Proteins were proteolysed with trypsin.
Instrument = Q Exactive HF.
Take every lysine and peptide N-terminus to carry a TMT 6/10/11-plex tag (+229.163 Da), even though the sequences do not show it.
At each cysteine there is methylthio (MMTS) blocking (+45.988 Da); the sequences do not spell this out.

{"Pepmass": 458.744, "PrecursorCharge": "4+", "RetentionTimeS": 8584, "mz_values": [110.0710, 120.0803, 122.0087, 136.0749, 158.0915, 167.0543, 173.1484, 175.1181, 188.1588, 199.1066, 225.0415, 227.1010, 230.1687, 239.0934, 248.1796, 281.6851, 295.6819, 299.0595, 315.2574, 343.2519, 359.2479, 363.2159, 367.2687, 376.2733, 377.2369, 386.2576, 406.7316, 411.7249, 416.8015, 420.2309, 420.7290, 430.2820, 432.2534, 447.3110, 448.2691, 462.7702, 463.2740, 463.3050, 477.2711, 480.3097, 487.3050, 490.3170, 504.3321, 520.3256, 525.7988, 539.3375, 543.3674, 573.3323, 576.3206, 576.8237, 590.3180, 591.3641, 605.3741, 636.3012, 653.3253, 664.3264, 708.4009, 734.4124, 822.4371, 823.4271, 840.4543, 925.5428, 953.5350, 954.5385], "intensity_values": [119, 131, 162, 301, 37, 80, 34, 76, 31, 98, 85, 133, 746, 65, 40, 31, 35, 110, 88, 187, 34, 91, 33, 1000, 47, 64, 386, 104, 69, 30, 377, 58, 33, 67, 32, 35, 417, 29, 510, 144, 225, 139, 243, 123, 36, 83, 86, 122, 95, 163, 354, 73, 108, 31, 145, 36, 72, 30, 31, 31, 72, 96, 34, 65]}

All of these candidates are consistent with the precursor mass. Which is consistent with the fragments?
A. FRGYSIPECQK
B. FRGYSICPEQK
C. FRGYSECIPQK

A, FRGYSIPECQK. b and y ions matched in the spectrum: 11 for A, 8 for B and 6 for C.

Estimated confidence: near certain
Fragment matches:
m/z 376.27: y1
m/z 230.17: cleaved tag
m/z 477.27: b6++
m/z 420.73: b5++
m/z 590.32: b8++
m/z 136.07: immonium Y
m/z 504.33: y2
m/z 487.31: y2-NH3
m/z 653.33: y3
m/z 227.10: PE internal
m/z 120.08: immonium F
m/z 573.33: b3-NH3
m/z 411.72: b5-H2O++
m/z 199.11: PE-CO internal
m/z 925.54: a6
m/z 840.45: b5
m/z 377.24: b1
m/z 525.80: b7++
m/z 295.68: b3++
m/z 359.25: y1-NH3
m/z 953.54: b6
m/z 636.30: y3-NH3
m/z 822.44: b5-H2O
m/z 823.43: b5-NH3